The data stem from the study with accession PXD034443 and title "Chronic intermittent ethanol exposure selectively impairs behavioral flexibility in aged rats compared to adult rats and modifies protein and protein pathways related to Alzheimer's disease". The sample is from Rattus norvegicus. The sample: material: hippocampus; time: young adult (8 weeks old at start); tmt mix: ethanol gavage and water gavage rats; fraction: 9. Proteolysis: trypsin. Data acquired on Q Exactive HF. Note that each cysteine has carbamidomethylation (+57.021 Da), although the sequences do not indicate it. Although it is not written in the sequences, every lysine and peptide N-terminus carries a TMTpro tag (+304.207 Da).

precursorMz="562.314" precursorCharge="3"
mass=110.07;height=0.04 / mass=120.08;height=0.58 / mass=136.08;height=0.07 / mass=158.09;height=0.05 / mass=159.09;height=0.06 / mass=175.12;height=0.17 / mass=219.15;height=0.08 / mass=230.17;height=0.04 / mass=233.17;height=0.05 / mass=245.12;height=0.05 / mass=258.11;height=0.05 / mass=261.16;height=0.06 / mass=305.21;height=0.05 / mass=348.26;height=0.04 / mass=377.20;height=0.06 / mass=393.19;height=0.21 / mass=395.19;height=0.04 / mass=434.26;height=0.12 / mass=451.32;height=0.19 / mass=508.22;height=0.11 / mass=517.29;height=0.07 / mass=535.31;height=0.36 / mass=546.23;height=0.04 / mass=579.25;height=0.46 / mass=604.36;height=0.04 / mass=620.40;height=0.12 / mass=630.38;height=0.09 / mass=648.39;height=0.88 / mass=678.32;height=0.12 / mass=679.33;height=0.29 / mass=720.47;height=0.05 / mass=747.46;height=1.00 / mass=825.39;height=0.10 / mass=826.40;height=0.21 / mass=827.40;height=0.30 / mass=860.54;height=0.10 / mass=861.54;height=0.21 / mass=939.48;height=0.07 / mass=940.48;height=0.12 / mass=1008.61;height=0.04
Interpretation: ETLVIFVADMSR
Probability correct: 99%
Modifications: only the fixed ones | Theoretical neutral mass: 1683.9190 Da | Share of listed intensity explained: 70% | Backbone bonds with an ion: 10 of 11 | Residues the ladder does not order: M10-S11
Marked peaks:
mz,ion
120.08,imm F
158.09,y(1)-NH3+
175.12,y(1)+
233.17,int IF-CO
245.12,y(2)-NH3+
261.16,int IF
305.21,whole tag
393.19,y(3)+
434.26,b(1)+
508.22,y(4)+
517.29,b(2)-H2O+
535.31,b(2)+
579.25,y(5)+
620.40,a(3)+
630.38,b(3)-H2O+
648.39,b(3)+
678.32,y(6)+
747.46,b(4)+
825.39,y(7)+
860.54,b(5)+